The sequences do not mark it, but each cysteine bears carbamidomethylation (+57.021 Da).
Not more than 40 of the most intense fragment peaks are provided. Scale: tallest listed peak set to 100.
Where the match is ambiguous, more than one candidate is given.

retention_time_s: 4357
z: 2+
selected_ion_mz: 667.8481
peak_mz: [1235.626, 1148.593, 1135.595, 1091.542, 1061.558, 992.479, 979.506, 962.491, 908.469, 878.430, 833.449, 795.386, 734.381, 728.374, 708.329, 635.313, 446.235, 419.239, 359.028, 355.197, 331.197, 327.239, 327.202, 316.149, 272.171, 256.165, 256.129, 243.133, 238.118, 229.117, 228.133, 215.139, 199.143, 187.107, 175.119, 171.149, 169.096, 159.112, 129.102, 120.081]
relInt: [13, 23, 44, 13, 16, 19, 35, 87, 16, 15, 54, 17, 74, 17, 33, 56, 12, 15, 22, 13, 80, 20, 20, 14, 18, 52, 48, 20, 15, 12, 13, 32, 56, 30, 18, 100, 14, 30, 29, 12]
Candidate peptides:
* VSSVEVVSEFPR: 99%
Mods: none; Chemical formula: C59H95N15O20; Explained intensity: 45%; Protein: AMP-dependent synthetase/ligase domain-containing protein (AXG93_333s1060, A0A176VUG2); Protein positions: 695-706; Protein's organism: Marchantia polymorpha; Neutral mass: 1333.682 Da
Fragment matches: imm. F 120.081; a2 159.112; b2-H2O 169.096; y1 175.119; b2 187.107; internal VE 229.117; b3-H2O 256.129; y2 272.171; internal SVE 316.149; b4-H2O 355.197; y3 419.239; y5 635.313; y6 734.381; y7 833.449; y8 962.491; y9 1061.558; y10 1148.593; y11 1235.626
Probable second peptide in the scan: VVGVALDYSVPSK, charge 2, m/z 667.37; its peaks: b2 199.143; b3 256.165; y3 331.197; y7 795.386; y8 908.469; y9 979.506; y11 1135.595

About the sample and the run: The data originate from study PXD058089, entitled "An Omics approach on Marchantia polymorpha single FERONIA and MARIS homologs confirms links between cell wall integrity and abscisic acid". The sample was prepared from Marchantia polymorpha. The sample: run type: fraction series; material: thallus with rhizoids; pooled conditions: Tak-1, Tak-2, Mpfer-1, Mpmri-1; extract: strong cation exchange fractionation; fraction: SCX fraction 7. Protein digestion was performed with trypsin. Precursors were fragmented using HCD; instrument: Q Exactive Plus.